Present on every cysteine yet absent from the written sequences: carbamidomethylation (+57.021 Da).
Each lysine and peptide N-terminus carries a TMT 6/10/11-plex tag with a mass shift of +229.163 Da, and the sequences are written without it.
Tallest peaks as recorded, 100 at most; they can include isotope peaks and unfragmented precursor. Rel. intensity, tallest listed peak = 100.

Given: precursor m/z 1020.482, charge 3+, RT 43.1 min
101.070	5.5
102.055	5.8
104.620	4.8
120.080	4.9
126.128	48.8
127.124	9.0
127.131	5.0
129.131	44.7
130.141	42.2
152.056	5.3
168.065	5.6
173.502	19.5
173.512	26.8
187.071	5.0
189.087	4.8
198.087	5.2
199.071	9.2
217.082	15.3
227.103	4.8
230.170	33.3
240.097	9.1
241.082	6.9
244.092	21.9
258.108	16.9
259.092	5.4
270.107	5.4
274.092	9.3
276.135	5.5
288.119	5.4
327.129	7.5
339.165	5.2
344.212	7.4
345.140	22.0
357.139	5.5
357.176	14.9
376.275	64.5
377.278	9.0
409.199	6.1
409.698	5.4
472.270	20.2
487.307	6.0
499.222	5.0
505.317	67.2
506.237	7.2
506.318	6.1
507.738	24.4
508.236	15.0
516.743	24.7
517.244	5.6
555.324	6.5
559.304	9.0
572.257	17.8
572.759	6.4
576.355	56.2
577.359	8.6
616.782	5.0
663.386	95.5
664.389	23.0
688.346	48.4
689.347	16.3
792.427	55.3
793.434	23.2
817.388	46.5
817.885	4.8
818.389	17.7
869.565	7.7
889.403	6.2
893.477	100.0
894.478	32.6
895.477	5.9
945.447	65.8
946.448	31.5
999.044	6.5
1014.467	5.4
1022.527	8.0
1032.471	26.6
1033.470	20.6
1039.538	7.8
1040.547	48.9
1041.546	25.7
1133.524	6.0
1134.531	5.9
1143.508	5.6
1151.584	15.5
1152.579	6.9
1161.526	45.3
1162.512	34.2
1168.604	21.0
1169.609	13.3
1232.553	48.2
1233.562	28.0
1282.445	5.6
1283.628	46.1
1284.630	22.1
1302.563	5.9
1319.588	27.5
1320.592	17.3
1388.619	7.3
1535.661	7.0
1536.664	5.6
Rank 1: NQSEEQSEASSEQLDQFTQ(deam)SAEK (very high, 99%)
Elemental formula: C120[13C]8H201N31[15N]2O53
Explained intensity: 84%
Bond coverage: 20 of 22
From protein: Soluble lamin-associated protein of 75 kDa (FAM169A, Q9Y6X4)
Position in protein: 609-631
Organism: Homo sapiens
Order taken from the database: S11-E12, Q13-L14
Fragment ions: Q immonium at 101.070 | E immonium at 102.055 | F immonium at 120.080 | reporter at 126.128 | reporter at 127.124 | reporter at 127.131 | reporter at 129.131 | reporter at 130.141 | internal-SE-CO at 189.087 | internal-SE-H2O at 199.071 | internal-SE at 217.082 | tag ion at 230.170 | internal-EQ-H2O at 240.097 | internal-EE-H2O at 241.082 | internal-DQ at 244.092 | internal-EQ at 258.108 | internal-EE at 259.092 | internal-SEA-H2O at 270.107 | internal-QF at 276.135 | internal-SEA at 288.119 | internal-QSE-H2O at 327.129 | b(1) at 344.212 | internal-QSE at 345.140 | internal-QLD at 357.176 | y(1) at 376.275 | y(1) iso1 at 377.278 | b(2) at 472.270 | y(2)-H2O at 487.307 | y(2) at 505.317 | y(2) iso1 at 506.318 | b(3) at 559.304 | y(3) at 576.355 | y(3) iso1 at 577.359 | y(4) at 663.386 | y(4) iso1 at 664.389 | b(4) at 688.346 | b(4) iso1 at 689.347 | y(5) at 792.427 | y(5) iso1 at 793.434 | b(5) at 817.388 | b(5) iso1 at 818.389 | y(6) at 893.477 | y(6) iso1 at 894.478 | y(6) iso2 at 895.477 | b(6) at 945.447 | b(6) iso1 at 946.448 | y(7)-H2O at 1022.527 | b(7) at 1032.471 | b(7) iso1 at 1033.470 | y(7) at 1040.547 | y(7) iso1 at 1041.546 | a(8) at 1133.524 | a(8) iso1 at 1134.531 | b(8)-H2O at 1143.508 | y(8)-NH3 at 1151.584 | y(8)-NH3 iso1 at 1152.579 | b(8) at 1161.526 | y(8) at 1168.604 | y(8) iso1 at 1169.609 | b(9) at 1232.553 | b(9) iso1 at 1233.562 | y(9) at 1283.628 | y(9) iso1 at 1284.630 | b(10)-NH3 at 1302.563 | b(10) at 1319.588 | b(10) iso1 at 1320.592 | b(11)-H2O at 1388.619 | b(12) at 1535.661 | b(12) iso1 at 1536.664

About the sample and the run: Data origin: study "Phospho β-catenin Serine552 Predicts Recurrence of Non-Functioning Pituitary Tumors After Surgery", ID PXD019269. Sample origin: Homo sapiens. Recorded for this sample: material: pituitary tumour tissue; clinical group: non-functioning pituitary tumour; extract: TiO2 phosphopeptide enrichment; tmt channels: non-invasive/non-recurrent (126), invasive (127, 129), recurrent (130); fraction: bRPLC fraction 5. Digestion: trypsin. Spectra were acquired by HCD fragmentation; the instrument was LTQ Orbitrap.